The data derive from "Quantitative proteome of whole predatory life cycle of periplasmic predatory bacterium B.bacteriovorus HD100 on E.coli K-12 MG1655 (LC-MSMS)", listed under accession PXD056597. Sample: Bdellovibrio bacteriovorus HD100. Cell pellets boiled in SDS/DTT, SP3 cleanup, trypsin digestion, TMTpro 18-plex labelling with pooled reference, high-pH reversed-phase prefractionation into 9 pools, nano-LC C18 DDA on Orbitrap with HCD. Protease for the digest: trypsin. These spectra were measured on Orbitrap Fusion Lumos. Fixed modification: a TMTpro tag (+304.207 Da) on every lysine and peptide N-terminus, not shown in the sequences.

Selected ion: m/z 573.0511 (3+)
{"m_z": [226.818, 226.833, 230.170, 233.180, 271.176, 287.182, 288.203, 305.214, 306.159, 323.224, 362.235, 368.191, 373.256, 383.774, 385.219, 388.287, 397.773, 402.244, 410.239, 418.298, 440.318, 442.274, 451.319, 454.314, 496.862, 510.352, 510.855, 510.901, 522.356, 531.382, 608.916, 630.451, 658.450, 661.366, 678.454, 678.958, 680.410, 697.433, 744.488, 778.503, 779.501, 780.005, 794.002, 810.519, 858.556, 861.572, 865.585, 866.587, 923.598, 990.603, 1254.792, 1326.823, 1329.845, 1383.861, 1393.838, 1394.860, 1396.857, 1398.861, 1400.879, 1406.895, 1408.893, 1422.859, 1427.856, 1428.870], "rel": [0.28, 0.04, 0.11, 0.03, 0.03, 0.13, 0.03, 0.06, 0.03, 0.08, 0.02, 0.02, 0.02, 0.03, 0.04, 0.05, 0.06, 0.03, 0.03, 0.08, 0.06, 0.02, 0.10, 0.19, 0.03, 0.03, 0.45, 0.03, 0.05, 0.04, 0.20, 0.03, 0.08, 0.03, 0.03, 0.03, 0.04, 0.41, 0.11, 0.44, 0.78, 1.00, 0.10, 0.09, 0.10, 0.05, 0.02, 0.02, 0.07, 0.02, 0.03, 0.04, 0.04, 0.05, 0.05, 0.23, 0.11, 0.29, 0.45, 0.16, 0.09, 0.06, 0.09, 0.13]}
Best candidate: GKIIPVVNLR
Match confidence: 99%
Next best: none
Formula: C67[13C]14H143N17[15N]4O18 | Theoretical neutral mass: 1716.1271 Da | Precursor mass error: +2.5 ppm | Explained intensity: 25% | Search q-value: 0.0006 | Order not shown by the fragments: P5-V6, L9-R10
Assignments: 271.176 y2-NH3 | 288.203 y2 | 305.214 cleaved tag | 362.235 b1 | 385.219 y3-NH3 | 397.773 b2++ | 402.244 y3 | 410.239 internal PVVN | 454.314 b3++ | 510.855 b4++ | 608.916 b6++ | 658.450 b7++ | 678.454 y9++ | 678.958 y9++ iso1 | 680.410 y6-NH3 | 697.433 y6 | 810.519 y7 | 923.598 y8